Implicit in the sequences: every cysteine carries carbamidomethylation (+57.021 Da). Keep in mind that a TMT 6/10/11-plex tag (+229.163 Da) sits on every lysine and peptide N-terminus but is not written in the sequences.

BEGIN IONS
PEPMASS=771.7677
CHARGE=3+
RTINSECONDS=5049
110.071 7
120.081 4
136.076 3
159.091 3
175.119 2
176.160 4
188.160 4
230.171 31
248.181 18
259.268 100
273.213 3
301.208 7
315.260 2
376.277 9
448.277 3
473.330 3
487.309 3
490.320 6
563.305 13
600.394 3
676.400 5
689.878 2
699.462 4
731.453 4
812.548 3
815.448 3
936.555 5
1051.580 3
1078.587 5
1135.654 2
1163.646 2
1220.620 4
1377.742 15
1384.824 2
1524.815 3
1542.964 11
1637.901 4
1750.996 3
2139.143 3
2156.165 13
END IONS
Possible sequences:
1. AFDNEKVDFLWNK	secure
PTMs: only the fixed ones
Calculated monoisotopic mass: 2312.2774 Da
Intensity explained: 37%
Bond coverage: 10 of 12
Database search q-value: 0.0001
Protein: Thioredoxin reductase (trxB, P80880)
Neutral mass: 2312.281 Da
Marked peaks: F immonium (120.081); W immonium (159.091); cleaved tag (230.171); a1 (273.213); b1 (301.208); y1 (376.277); b2 (448.277); y2 (490.320); b3 (563.305); y3 (676.400); y5 (936.555); y6 (1051.580); a6 (1135.654); b6 (1163.646); b8 (1377.742); b9 (1524.815); b10 (1637.901); y10 (1750.996)

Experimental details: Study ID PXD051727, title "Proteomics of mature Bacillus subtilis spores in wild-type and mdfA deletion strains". The sample is from Bacillus subtilis PY79. The study asks how metabolic differentiation during sporulation, which depends on the mdfA (yjbA) gene, affects the proteome of mature Bacillus subtilis spores. Wild-type and mdfA deletion spores were labelled with two TMT10plex tags (129C and 130N), combined, and split into eight high-pH reversed-phase fractions. Proteolysis was carried out with trypsin. Instrument | Orbitrap Fusion.